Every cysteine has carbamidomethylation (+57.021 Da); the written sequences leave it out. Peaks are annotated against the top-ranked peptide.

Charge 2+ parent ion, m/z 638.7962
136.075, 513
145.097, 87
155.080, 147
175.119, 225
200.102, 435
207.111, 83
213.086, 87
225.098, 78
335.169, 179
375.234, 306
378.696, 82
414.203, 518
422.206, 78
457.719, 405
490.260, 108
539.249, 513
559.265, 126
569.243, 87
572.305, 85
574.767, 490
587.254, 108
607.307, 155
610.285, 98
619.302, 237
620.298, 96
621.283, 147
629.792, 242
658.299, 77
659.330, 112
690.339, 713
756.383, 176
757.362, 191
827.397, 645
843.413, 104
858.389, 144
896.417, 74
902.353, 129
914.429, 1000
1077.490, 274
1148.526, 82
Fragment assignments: 175.119: y_1; 375.234: y_3; 490.260: y_4; 619.302: y_5; 690.339: y_6; 827.397: y_7; 414.203: y_7++; 914.429: y_8; 457.719: y_8++; 1077.490: y_9; 539.249: y_9++; 1148.526: y_10; 574.767: y_10++; 610.285: y_11++; 200.102: b_3; 587.254: b_6; 658.299: b_7; 902.353: b_9; 896.417: y_8-H2O; 569.243: b_6-H2O; 629.792: prec-H2O++; 225.098: int. SH; 136.075: Imm-Y
Proposed sequence: GAAYSHAEDSIR, 99%
Elemental formula: C53H81N17O20
Monoisotopic mass: 1275.5844 Da
Precursor error: -5.1 ppm
Matched intensity: 78%
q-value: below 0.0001
Organism: Cricetulus griseus
Measured neutral mass: 1275.578 Da
Stretches of unproven order: S10-I11

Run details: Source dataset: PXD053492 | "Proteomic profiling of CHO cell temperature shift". Sampled organism(s): Cricetulus griseus. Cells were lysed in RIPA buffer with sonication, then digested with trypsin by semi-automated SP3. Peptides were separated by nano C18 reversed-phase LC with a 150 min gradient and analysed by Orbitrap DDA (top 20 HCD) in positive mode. Conditions of this sample: strain: CHO-K1 (monoclonal antibody producing); material: cells; medium: SFM-II; treatment: temperature shift to 31 °C. Proteolysis: trypsin. Acquisition: HCD on Orbitrap Eclipse.